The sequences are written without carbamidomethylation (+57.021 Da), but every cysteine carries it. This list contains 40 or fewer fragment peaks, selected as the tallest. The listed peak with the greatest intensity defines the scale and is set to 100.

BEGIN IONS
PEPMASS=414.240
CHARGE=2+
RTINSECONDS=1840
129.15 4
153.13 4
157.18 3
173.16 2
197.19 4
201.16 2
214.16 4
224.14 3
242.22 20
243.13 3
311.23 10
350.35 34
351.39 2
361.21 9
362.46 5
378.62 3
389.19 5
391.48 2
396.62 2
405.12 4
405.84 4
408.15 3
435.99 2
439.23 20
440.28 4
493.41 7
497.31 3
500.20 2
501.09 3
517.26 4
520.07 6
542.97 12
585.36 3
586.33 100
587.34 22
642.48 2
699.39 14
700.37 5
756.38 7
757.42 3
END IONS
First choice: AGIFQSAK[+6.0201] (99%)
Molecular formula: C31[13C]6H60N10O11
Calculated monoisotopic mass: 826.4644 Da
Bond coverage: 6 of 7
Measured neutral mass: 826.465 Da
Peak annotations: y1 (153.13); y3 (311.23); y4 (439.23); y5 (586.33); y6 (699.39); y6^2 (350.35); y7 (756.38); b2 (129.15); b3 (242.22); b4 (389.19); b5 (517.26); b5-NH3 (500.20); a3 (214.16); a4 (361.21); y4+i (440.28); y5+i (587.34); y6+i (700.37); y7+i (757.42)

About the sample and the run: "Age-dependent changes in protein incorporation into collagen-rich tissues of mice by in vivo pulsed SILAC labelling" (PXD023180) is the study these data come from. The sample was taken from Mus musculus. Sample conditions: treatment: pulsed SILAC heavy lysine diet. Protease: trypsin. Fragmentation used: CID. The fragment scans are low resolution (about ±0.5 m/z).